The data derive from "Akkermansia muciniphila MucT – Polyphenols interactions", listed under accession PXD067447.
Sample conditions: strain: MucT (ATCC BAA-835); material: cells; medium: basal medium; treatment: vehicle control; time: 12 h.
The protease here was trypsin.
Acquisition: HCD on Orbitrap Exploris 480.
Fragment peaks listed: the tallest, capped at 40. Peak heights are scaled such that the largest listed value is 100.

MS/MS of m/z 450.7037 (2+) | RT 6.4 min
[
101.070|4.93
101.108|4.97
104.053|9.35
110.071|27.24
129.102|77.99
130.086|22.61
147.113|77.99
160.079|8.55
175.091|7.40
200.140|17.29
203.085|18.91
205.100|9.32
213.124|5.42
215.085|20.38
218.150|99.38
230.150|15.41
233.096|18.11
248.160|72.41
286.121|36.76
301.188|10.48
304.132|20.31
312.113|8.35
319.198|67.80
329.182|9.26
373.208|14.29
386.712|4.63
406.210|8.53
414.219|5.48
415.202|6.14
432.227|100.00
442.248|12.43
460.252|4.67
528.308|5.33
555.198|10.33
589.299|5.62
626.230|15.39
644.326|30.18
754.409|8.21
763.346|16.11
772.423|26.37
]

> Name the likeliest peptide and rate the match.
1. HC[+71.0371]ENAQK	fairly confident

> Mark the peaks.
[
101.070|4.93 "immonium Q"
101.108|4.97 "immonium K"
104.053|9.35 "?"
110.071|27.24 "immonium H"
129.102|77.99 "y1-H2O+"
130.086|22.61 "y1-NH3+"
147.113|77.99 "y1+"
160.079|8.55 "?"
175.091|7.40 "?"
200.140|17.29 "?"
203.085|18.91 "?"
205.100|9.32 "?"
213.124|5.42 "?"
215.085|20.38 "?"
218.150|99.38 "?"
230.150|15.41 "?"
233.096|18.11 "?"
248.160|72.41 "?"
286.121|36.76 "?"
301.188|10.48 "?"
304.132|20.31 "?"
312.113|8.35 "b2+"
319.198|67.80 "?"
329.182|9.26 "y3-NH3+"
373.208|14.29 "?"
386.712|4.63 "?"
406.210|8.53 "?"
414.219|5.48 "?"
415.202|6.14 "?"
432.227|100.00 "?"
442.248|12.43 "?"
460.252|4.67 "y4+"
528.308|5.33 "?"
555.198|10.33 "b4+"
589.299|5.62 "y5+"
626.230|15.39 "b5+"
644.326|30.18 "?"
754.409|8.21 "?"
763.346|16.11 "y6+"
772.423|26.37 "?"
]

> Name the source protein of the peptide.
O-acetylhomoserine/O-acetylserine sulfhydrylase (Amuc_0790, B2UQ89), residues 302 to 308.

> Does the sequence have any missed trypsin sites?
No, none.

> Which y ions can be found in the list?
y1, y4, y5 and y6.

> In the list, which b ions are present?
b2, b4 and b5.